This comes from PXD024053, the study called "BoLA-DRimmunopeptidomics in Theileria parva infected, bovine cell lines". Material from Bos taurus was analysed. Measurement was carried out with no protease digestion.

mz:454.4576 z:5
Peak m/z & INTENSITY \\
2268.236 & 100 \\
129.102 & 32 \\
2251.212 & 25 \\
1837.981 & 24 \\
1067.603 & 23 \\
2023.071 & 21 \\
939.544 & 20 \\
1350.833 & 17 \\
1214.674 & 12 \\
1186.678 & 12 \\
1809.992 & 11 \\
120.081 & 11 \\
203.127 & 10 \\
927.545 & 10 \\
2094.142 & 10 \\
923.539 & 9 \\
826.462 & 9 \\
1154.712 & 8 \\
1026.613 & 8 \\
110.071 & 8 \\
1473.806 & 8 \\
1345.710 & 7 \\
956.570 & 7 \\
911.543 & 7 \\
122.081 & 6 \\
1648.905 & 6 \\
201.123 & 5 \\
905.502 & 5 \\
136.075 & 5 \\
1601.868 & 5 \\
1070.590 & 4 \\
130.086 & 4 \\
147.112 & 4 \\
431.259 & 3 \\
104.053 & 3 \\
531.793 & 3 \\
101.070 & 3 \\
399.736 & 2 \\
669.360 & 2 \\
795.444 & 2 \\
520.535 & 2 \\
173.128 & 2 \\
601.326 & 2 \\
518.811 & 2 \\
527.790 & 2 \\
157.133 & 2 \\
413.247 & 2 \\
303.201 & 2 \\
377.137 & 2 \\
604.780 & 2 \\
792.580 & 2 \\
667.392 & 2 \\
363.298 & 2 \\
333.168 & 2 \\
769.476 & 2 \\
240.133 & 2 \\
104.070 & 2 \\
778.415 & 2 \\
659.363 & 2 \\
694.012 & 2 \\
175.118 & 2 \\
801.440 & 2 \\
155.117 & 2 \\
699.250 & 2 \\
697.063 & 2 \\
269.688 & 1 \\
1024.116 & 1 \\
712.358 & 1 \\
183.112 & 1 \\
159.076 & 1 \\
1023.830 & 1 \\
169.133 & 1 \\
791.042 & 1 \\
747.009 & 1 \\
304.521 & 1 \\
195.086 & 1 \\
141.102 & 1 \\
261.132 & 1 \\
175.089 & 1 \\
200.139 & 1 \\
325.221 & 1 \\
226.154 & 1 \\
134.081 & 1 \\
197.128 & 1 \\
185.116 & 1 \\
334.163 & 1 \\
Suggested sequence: AQNRRSLIQFMKQVHQGVK, probability 0.99
Elemental formula: C98H166N34O26S; Theoretical neutral mass: 2267.2433 Da; Mass error: +3.7 ppm; Explained intensity: 63%; Protein match: Carboxypeptidase D (CPD, E1BLR9)
What each peak is: Q immonium (101.07); M immonium (104.05); H immonium (110.07); F immonium (120.08); y1-H2O (129.10); y1-NH3 (130.09); y1 (147.11); y3 (303.20); y4-H2O (413.25); y4 (431.26); y9++ (527.79); y10++ (601.33); y6 (667.39); y7-NH3 (778.42); y7 (795.44); b13++ (801.44); b7 (826.46); y8 (923.54); b8 (939.54); b9 (1067.60); a10 (1186.68); b10 (1214.67); b11 (1345.71); b12 (1473.81); b13 (1601.87); a15 (1809.99); b15 (1837.98); b17 (2023.07); precursor (2268.24)